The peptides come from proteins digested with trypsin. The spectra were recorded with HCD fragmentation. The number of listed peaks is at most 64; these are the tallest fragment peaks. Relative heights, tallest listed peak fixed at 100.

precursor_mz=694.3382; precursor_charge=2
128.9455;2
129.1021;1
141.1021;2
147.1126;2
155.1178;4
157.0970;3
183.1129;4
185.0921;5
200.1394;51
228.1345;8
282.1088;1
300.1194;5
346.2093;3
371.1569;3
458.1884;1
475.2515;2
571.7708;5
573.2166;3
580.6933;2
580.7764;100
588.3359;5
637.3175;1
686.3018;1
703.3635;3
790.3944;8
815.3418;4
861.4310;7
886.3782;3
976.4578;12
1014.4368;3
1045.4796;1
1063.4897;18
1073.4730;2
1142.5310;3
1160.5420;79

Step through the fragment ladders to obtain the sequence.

The 2+ precursor ion, m/z 694.3382, has neutral mass 1386.662 Da.

Start at 19.018 (water plus a proton) and follow the y series from the C-terminus:
y1 147.1126: +128.0948 = K
y3 346.2093: +199.0967 = possibly A + Q (order not shown)
y4 475.2515: +129.0422 = E
y5 588.3359: +113.0844 = L/I
y6 703.3635: +115.0276 = D
y7 790.3944: +87.0309 = S
y8 861.4310: +71.0366 = A
y9 976.4578: +115.0268 = D
y10 1063.4897: +87.0319 = S
y11 1160.5420: +97.0523 = P
What is left from the last y ion to MH+: 227.13 = possibly A + R, or L/I + N, or Q + V (order not shown)

So far the sequence reads [227.13 Da]PSDASDLE[199.0967 Da]K, with masses in place of the unread parts. Mass does not tell L from I, so L stands for either.

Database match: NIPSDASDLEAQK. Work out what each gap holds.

Gap 227.13 -> NI (227.127)
Gap 199.0967 -> AQ (199.096)
Peptide mass: 1386.663 Da (calculated).

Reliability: secure
Matched peaks:
ion	m/z
y1-H2O	129.1021
y1	147.1126
internal-PS-CO	157.0970
internal-PS	185.0921
a2	200.1394
b2	228.1345
internal-PSD-H2O	282.1088
internal-PSD	300.1194
y3	346.2093
internal-PSDA	371.1569
internal-PSDAS	458.1884
y4	475.2515
y11-H2O²⁺	571.7708
internal-PSDASD	573.2166
y11²⁺	580.7764
y5	588.3359
y12²⁺	637.3175
y6	703.3635
y7	790.3944
y8	861.4310
y9	976.4578
y10-H2O	1045.4796
y10	1063.4897
y11-H2O	1142.5310
y11	1160.5420